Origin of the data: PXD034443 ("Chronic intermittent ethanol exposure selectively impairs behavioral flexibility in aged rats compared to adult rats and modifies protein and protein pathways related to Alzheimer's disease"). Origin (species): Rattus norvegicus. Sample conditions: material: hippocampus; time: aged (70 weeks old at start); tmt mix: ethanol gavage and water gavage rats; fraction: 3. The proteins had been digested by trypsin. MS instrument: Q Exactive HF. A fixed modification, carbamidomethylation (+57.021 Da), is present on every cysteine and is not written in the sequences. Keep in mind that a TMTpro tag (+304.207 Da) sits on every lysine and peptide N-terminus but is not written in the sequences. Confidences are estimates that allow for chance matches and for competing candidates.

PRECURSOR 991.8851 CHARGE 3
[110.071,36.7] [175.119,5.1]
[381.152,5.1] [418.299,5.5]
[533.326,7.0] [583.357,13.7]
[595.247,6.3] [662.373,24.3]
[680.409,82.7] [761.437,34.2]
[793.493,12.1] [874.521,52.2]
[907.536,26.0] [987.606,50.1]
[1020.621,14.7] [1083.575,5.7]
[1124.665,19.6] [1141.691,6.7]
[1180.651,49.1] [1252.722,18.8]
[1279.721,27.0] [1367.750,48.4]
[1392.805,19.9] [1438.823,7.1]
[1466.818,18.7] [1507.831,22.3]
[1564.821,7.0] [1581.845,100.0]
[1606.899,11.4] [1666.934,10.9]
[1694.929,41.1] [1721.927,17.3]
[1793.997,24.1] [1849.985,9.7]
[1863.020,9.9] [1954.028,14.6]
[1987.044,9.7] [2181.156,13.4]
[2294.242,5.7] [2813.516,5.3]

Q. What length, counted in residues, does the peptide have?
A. 23 residues long.

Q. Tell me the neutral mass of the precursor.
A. 2972.633 Da. Working: subtract the proton mass 1.00728 from the m/z, then multiply by 3.

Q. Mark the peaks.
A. 110.071: imm(H), 175.119: y1, 381.152: int(HQD), 418.299: b1, 533.326: b2, 583.357: y5, 662.373: b3, 680.409: y6, 761.437: b4, 793.493: y7, 874.521: b5, 907.536: y8, 987.606: b6, 1020.621: y9, 1124.665: b7, 1180.651: y10, 1252.722: b8, 1279.721: y11, 1367.750: b9, 1392.805: y12, 1438.823: a10, 1466.818: b10, 1507.831: y13, 1564.821: b11-NH3, 1581.845: b11, 1606.899: y14, 1666.934: a12, 1694.929: b12, 1721.927: y15, 1793.997: b13, 1849.985: y16, 1954.028: b14, 1987.044: y17, 2181.156: b16, 2294.242: b17

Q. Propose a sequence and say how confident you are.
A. IDEVLLHQDVDLVCINLPPPLTR
Probability: 0.99

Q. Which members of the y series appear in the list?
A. y1, y5, y6, y7, y8, y9, y10, y11, y12, y13, y14, y15, y16 and y17.

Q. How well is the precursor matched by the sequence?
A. Using the theoretical m/z of 991.8849, one obtains an error of +0.2 ppm.